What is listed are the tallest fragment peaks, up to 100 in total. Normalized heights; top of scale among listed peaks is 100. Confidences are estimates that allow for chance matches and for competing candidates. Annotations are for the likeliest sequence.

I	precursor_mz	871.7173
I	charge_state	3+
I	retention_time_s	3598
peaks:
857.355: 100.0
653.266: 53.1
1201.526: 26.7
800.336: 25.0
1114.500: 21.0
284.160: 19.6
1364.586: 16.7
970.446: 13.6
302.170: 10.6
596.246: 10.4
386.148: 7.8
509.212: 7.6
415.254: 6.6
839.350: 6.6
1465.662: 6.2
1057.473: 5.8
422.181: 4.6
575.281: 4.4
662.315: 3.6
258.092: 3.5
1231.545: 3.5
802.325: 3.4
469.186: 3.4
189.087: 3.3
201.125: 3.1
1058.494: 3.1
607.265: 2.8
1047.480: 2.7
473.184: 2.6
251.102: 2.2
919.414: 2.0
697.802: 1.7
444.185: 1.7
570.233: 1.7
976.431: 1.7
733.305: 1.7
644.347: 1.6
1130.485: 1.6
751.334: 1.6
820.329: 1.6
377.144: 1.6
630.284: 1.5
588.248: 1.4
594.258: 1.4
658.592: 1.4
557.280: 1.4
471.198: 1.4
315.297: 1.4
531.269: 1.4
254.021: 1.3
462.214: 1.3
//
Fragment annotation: 189.087 [b2], 201.125 [SL internal], 251.102 [YS internal], 258.092 [PC[Carbamidomethyl] internal], 284.160 [b3-18], 302.170 [b3], 386.148 [PC[Carbamidomethyl]Q internal], 415.254 [b4], 422.181 [y3], 473.184 [SPC[Carbamidomethyl]Q internal], 509.212 [y4], 557.280 [b5-18], 575.281 [b5], 588.248 [PC[Carbamidomethyl]QTT internal], 596.246 [y5], 653.266 [y6], 662.315 [b6], 800.336 [y7], 839.350 [y8-18], 857.355 [y8], 919.414 [b8], 970.446 [y9], 976.431 [y18^2], 1057.473 [y10], 1114.500 [y11], 1130.485 [b10-18], 1201.526 [y12], 1231.545 [b11-18], 1364.586 [y13], 1465.662 [y14]
Putative peptide: TSLLC[Carbamidomethyl]SPC[Carbamidomethyl]QTTYSGSLGFGSSSC[Carbamidomethyl]R - confident, 99%
Formula: C106H169N31O40S3 | Backbone bonds with an ion: 18 of 23 | Species: Homo sapiens | Precursor neutral mass: 2612.130 Da

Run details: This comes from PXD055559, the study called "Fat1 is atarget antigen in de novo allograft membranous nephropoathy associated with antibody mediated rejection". The origin of the sample is Homo sapiens. Experimental condition: material: kidney allograft glomeruli (laser-microdissected, FFPE). Digested with trypsin. The measurements were made on Q Exactive.